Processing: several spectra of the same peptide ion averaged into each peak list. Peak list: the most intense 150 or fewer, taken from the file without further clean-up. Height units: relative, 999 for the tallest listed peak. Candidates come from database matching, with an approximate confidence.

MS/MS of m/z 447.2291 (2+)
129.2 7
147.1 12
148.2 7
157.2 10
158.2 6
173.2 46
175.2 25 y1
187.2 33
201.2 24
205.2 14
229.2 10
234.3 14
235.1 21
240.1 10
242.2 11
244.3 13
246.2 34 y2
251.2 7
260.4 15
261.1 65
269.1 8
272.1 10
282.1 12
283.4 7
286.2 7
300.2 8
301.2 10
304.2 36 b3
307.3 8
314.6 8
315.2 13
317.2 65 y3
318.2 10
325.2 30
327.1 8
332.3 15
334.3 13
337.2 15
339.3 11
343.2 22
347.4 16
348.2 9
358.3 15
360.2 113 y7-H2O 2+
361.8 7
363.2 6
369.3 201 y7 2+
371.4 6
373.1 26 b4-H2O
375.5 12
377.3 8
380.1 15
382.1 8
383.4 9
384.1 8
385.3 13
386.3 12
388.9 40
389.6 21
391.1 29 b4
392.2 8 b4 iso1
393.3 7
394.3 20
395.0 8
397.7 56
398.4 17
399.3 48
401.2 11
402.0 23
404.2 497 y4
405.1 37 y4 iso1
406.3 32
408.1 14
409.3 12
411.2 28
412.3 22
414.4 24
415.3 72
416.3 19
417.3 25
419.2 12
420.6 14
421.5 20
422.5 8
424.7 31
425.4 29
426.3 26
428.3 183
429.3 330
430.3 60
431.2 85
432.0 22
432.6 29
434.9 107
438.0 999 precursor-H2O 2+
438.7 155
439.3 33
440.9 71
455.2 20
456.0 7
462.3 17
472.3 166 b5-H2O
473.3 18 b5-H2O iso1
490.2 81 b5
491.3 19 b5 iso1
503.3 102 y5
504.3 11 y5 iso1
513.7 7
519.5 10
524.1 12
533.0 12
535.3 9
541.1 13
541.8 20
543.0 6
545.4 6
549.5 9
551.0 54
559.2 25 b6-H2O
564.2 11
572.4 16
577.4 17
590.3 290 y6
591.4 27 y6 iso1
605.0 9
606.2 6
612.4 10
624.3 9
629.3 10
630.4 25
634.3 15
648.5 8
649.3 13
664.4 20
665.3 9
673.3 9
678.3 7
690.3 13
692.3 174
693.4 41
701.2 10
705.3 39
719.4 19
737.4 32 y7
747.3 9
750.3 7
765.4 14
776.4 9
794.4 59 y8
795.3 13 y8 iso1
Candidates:
1. VGM(ox)SVSAAR, 99%
Elemental formula: C35H64N12O13S | Calculated monoisotopic mass: 892.4437 Da | Matched intensity: 48% | Taxon: Schizosaccharomyces pombe

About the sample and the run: Organism: Schizosaccharomyces pombe. Fragmentation by CID. Fragment masses are of low resolution, good to about 0.5 m/z.